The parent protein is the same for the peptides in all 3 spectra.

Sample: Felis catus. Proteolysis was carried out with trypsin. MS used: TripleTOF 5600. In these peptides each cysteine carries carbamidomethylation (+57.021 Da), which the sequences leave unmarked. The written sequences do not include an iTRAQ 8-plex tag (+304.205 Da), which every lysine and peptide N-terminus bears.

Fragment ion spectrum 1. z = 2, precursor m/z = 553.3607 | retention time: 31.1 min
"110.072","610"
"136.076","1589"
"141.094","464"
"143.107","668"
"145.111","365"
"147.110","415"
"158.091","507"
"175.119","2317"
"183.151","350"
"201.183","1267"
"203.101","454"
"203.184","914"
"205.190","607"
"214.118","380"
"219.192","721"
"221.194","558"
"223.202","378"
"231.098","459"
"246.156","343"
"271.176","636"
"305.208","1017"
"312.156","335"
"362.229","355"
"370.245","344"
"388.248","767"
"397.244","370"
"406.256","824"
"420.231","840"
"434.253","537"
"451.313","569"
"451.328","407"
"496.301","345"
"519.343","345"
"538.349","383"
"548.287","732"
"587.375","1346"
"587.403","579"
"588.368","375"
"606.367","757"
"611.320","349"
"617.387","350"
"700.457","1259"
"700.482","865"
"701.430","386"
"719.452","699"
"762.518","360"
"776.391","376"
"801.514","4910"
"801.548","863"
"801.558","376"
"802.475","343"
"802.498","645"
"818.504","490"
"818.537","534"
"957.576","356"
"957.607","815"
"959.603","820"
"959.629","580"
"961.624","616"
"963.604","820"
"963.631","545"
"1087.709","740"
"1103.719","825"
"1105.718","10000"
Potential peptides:
- TISLVIR [99%]
Labelled peaks: {"y1": 175.119, "y6": 700.482, "b1": 406.256, "b2": 519.343, "b3": 606.367, "b4": 719.452, "b5": 818.537, "y1-NH3": 158.091, "y2-NH3": 271.176, "y3-NH3": 370.245, "b3-H2O": 588.368, "precursor": 1105.718}

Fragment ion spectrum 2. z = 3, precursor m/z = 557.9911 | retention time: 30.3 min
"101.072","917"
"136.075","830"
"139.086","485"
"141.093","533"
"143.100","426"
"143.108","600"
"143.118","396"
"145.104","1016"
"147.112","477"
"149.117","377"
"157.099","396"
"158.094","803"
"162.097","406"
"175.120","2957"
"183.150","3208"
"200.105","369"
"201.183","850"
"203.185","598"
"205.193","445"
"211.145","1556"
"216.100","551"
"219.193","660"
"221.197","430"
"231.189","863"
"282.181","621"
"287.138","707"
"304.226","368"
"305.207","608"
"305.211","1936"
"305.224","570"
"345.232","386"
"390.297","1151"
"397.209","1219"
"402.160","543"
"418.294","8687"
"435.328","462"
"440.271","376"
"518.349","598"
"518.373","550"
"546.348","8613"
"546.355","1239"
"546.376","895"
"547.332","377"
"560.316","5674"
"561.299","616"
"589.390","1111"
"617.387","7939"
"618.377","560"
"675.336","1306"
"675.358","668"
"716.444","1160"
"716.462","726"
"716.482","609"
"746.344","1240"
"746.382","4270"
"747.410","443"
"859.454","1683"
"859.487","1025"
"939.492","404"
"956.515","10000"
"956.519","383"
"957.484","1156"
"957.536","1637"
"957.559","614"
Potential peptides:
- IQAVPLADSQAVR [99%]
Labelled peaks: {"y1": 175.120, "y5": 560.316, "y6": 675.336, "y7": 746.382, "y8": 859.454, "y9": 956.515, "b1": 418.294, "b2": 546.355, "b3": 617.387, "b4": 716.462, "y1-NH3": 158.094, "y9-NH3": 939.492, "a1": 390.297, "a3": 589.390, "PL-CO internal": 183.150, "QA internal": 200.105, "PL internal": 211.145, "SQ internal": 216.100, "PLA internal": 282.181, "PLAD internal": 397.209, "ADSQ internal": 402.160, "imm. Q": 101.072, "intact tag": 305.211}

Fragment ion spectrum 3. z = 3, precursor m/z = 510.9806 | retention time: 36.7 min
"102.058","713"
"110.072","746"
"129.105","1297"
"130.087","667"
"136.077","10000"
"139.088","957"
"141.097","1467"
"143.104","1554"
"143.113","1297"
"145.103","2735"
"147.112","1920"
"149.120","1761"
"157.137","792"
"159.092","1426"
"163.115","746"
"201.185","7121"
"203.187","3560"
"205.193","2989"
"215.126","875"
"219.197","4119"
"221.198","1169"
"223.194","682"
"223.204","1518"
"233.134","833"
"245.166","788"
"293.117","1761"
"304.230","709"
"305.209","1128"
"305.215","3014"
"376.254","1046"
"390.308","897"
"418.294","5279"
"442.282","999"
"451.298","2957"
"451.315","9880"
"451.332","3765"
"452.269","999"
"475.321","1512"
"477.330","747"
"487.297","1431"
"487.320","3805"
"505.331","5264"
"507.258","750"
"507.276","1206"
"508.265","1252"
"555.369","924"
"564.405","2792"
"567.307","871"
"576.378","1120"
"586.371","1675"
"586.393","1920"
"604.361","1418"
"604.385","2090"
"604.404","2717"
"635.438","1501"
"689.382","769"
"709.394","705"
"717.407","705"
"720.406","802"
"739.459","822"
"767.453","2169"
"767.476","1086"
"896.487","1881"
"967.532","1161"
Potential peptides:
- LSVYEALK [99%]
Labelled peaks: {"y1": 451.315, "y2": 564.405, "y3": 635.438, "b1": 418.294, "b2": 505.331, "b3": 604.404, "b4": 767.453, "b5": 896.487, "b6": 967.532, "b2-H2O": 487.320, "b3-H2O": 586.393, "a1": 390.308, "a2": 477.330, "a4": 739.459, "imm. Y": 136.077, "intact tag": 305.209}

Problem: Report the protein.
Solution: Plectin (PYGM, A0ABI7VTX6).